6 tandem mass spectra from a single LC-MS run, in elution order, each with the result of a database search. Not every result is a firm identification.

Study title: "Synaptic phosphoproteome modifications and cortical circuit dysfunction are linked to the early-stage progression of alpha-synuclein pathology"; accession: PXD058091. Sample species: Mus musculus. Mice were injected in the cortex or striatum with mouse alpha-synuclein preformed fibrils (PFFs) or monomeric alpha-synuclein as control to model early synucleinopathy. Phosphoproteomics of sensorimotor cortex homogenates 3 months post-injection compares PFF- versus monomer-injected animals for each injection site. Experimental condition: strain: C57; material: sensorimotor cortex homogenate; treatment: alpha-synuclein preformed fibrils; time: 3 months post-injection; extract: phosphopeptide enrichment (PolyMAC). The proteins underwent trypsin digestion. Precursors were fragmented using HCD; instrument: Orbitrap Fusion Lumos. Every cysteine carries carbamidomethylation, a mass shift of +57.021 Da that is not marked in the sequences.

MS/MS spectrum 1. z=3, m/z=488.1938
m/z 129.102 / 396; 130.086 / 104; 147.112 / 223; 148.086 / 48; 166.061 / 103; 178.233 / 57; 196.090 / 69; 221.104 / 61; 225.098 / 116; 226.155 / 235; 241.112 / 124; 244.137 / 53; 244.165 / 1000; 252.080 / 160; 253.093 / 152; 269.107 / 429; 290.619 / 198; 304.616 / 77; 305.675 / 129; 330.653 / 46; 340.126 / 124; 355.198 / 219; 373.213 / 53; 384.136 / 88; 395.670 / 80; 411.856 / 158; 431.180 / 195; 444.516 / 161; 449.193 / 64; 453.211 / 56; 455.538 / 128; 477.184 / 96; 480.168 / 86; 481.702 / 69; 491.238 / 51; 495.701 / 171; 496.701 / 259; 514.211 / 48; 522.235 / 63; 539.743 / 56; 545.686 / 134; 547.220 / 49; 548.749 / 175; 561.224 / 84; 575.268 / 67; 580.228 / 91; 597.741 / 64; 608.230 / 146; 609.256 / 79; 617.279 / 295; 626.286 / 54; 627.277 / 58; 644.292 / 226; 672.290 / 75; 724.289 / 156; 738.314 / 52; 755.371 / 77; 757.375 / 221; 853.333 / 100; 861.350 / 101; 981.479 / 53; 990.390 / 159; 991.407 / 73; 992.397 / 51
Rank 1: MHDSHLS(ph)SDEPK [very strong, 98%]
Formula: C56H88N17O25PS
Calculated mass: 1461.5596 Da
Order not fixed by the main ion series: L6-S7, S8-D9
Annotation: 129.102 (y1-H2O) | 130.086 (y1-NH3) | 147.112 (y1) | 225.098 (int SH) | 226.155 (y2-H2O) | 241.112 (a2) | 244.165 (y2) | 253.093 (int HD) | 269.107 (b2) | 304.616 (b5(2+)) | 340.126 (int HDS) | 355.198 (y3-H2O) | 373.213 (y3) | 384.136 (b3) | 395.670 (b7-H3PO4(2+)) | 444.516 (y11(3+)) | 453.211 (int DSHL) | 455.538 (parent-H3PO4(3+)) | 477.184 (int HDSH) | 491.238 (y9-H3PO4(2+)) | 496.701 (y8(2+)) | 545.686 (b9(2+)) | 548.749 (y10-H3PO4(2+)) | 561.224 (b10-H3PO4(2+)) | 575.268 (y5) | 580.228 (a5) | 597.741 (y10(2+)) | 608.230 (b5) | 617.279 (y11-H3PO4(2+)) | 644.292 (y6-H3PO4) | 757.375 (y7-H3PO4) | 981.479 (y9-H3PO4) | 992.397 (y8)

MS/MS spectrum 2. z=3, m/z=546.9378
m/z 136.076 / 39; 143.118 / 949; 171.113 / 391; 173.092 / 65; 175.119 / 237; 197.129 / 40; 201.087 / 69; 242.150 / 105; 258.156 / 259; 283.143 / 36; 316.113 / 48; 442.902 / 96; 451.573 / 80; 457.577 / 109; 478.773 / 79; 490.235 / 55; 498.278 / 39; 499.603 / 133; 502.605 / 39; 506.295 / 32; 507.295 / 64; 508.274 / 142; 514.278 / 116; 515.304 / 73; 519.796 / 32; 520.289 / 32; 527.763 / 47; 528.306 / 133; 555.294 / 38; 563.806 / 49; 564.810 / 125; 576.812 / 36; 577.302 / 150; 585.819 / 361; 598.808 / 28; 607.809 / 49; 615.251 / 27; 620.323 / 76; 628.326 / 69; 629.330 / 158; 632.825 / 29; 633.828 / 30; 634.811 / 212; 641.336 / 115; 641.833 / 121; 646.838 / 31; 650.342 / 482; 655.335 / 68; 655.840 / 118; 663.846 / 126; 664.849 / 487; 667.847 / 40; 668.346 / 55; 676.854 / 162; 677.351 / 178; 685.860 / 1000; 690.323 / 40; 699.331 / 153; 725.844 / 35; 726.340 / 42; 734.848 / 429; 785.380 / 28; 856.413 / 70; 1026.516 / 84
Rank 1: GLAEDVTRTT(ph)PSRR [weak, 60%] / GLAEDVT(ph)RTTPSRR [very weak, 20%] / GLAEDVTRT(ph)TPSRR [very weak, 15%]
Annotation, taking the likeliest candidate: 143.118 (a2) | 171.113 (b2) | 173.092 (int AE-CO) | 175.119 (y1) | 201.087 (int AE) | 242.150 (b3) | 258.156 (y4(2+)) | 316.113 (int AED) | 478.773 (y8-H3PO4(2+)) | 490.235 (y12(3+)) | 498.278 (y4-NH3) | 514.278 (parent-H3PO4(3+)) | 515.304 (y4) | 527.763 (y8(2+)) | 528.306 (y9-H3PO4(2+)) | 585.819 (y10-H3PO4(2+)) | 634.811 (y10(2+)) | 650.342 (y11-H3PO4(2+)) | 685.860 (y12-H3PO4(2+)) | 690.323 (y11-H2O(2+)) | 699.331 (y11(2+)) | 725.844 (y12-H2O(2+)) | 726.340 (y12-NH3(2+)) | 734.848 (y12(2+)) | 1026.516 (b10-H3PO4)

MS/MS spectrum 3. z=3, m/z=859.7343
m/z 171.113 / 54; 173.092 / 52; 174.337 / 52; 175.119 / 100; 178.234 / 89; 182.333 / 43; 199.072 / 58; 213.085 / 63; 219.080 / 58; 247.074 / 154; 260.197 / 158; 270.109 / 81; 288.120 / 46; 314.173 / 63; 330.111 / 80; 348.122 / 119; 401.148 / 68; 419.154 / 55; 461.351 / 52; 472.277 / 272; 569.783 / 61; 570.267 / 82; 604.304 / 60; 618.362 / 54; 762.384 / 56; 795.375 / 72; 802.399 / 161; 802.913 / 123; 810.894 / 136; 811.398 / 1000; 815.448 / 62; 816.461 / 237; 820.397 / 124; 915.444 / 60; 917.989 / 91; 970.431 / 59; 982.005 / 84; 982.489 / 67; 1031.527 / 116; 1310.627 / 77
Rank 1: MDTAVETQPTCRS(ph)PSHKVPDLK [weak, 60%] / MDTAVETQPTCRSPS(ph)HKVPDLK [very weak, 20%] / MDTAVETQPT(ph)CRSPSHKVPDLK [very weak, 5%]
Annotation, taking the likeliest candidate: 219.080 (a2) | 247.074 (b2) | 260.197 (y2) | 270.109 (int DTA-H2O) | 288.120 (int DTA) | 330.111 (b3-H2O) | 348.122 (b3) | 401.148 (b4-H2O) | 419.154 (b4) | 472.277 (y4) | 915.444 (y15(2+))

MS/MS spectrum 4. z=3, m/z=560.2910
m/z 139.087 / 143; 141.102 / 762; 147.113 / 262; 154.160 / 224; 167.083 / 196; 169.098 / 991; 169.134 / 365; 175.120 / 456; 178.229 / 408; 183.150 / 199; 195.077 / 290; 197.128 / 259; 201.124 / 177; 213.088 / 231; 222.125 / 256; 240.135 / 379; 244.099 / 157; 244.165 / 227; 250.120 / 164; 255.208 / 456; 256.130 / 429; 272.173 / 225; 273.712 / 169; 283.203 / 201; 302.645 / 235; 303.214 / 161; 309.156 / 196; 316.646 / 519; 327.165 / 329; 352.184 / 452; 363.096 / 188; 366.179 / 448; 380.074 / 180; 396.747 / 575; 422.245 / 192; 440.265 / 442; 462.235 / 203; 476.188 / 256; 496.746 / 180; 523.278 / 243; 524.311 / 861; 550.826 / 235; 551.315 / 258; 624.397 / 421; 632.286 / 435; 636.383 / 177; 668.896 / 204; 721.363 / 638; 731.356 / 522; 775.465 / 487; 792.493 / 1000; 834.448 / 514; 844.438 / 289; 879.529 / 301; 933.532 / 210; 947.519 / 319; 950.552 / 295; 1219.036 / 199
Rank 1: DHLHEVLLCSDLVK picked at isotope +1 [very weak, 25%] / QLVLLGAPSAAT(ph)GSSAR [very weak, 20%] / QLVLLGAPSAATGS(ph)SAR [very weak, 15%]
Annotation, taking the likeliest candidate: 147.113 (y1) | 316.646 (b5(2+)) | 352.184 (y6-H2O(2+)) | 366.179 (b3) | 632.286 (b5) | 721.363 (y6) | 731.356 (b6) | 834.448 (y7) | 844.438 (b7) | 947.519 (y8)

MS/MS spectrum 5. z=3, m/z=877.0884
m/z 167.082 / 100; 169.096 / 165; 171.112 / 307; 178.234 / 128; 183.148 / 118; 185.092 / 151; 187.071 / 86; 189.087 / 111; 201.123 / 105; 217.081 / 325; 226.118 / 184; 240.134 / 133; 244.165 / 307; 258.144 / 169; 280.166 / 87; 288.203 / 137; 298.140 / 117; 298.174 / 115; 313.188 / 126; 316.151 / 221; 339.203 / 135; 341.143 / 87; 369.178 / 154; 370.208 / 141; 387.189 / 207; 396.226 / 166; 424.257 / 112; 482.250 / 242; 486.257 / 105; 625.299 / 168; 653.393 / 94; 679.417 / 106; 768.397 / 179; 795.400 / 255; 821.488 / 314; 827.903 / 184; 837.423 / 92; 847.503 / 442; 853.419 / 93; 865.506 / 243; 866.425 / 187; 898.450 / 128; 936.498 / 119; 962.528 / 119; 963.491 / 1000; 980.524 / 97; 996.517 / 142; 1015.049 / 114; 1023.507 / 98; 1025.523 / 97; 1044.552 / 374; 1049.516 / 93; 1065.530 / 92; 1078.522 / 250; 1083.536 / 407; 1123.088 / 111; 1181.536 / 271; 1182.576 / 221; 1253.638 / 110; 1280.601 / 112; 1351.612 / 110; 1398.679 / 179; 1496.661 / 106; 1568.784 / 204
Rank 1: AVSEVSINRS(ph)LDSLDPAGLLTS(ph)PK [weak, 55%] / AVSEVS(ph)INRSLDSLDPAGLLTS(ph)PK [very weak, 35%] / AVSEVSINRSLDS(ph)LDPAGLLTS(ph)PK [very weak, 5%]
Annotation, taking the likeliest candidate: 171.112 (b2) | 226.118 (int PAG) | 240.134 (b3-H2O) | 244.165 (y2) | 258.144 (b3) | 298.140 (int VSE-H2O) | 313.188 (y3-H3PO4) | 316.151 (int VSE) | 339.203 (int PAGL) | 341.143 (int DPAG) | 369.178 (b4-H2O) | 387.189 (b4) | 482.250 (y9(2+)) | 486.257 (b5) | 625.299 (y5) | 795.400 (y7) | 865.506 (y9-H3PO4) | 866.425 (y8) | 963.491 (y9) | 980.524 (y10-H3PO4) | 1023.507 (y19-H3PO4(2+)) | 1025.523 (b10-H3PO4) | 1078.522 (y10) | 1253.638 (b12-H3PO4) | 1351.612 (b12) | 1568.784 (b15-H3PO4)

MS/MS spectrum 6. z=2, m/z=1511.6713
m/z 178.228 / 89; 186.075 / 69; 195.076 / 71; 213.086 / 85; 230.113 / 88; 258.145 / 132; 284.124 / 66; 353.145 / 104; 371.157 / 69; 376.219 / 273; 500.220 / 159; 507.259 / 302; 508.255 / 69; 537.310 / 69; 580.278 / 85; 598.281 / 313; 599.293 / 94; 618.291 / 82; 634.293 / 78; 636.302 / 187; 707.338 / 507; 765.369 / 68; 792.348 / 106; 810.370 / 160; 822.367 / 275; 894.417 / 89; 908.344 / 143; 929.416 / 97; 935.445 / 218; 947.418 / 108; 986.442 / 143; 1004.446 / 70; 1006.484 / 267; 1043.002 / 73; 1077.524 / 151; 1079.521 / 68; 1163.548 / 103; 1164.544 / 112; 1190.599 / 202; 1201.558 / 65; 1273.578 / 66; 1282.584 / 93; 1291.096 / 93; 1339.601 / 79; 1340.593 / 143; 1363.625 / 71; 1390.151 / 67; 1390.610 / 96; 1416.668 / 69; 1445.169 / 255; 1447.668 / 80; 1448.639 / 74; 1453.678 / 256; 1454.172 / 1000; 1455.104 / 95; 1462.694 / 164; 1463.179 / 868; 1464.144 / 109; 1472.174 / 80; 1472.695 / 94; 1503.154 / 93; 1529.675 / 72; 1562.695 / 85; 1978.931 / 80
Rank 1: KSEPSS(ph)PDHGSSAIEQDLAALDAEMTQK [moderate, 65%] / KSEPS(ph)SPDHGSSAIEQDLAALDAEMTQK [very weak, 15%] / KS(ph)EPSSPDHGSSAIEQDLAALDAEMTQK [very weak, 15%]
Annotation, taking the likeliest candidate: 258.145 (y2-NH3) | 376.219 (y3) | 507.259 (y4) | 598.281 (b6-H3PO4) | 618.291 (y5-H2O) | 636.302 (y5) | 707.338 (y6) | 810.370 (b8-H3PO4) | 822.367 (y7) | 908.344 (b8) | 935.445 (y8) | 947.418 (b9-H3PO4) | 1004.446 (b10-H3PO4) | 1006.484 (y9) | 1077.524 (y10) | 1190.599 (y11) | 1339.601 (y25(2+)) | 1416.668 (y13-NH3) | 1462.694 (parent-H3PO4(2+)) | 1503.154 (parent-NH3(2+))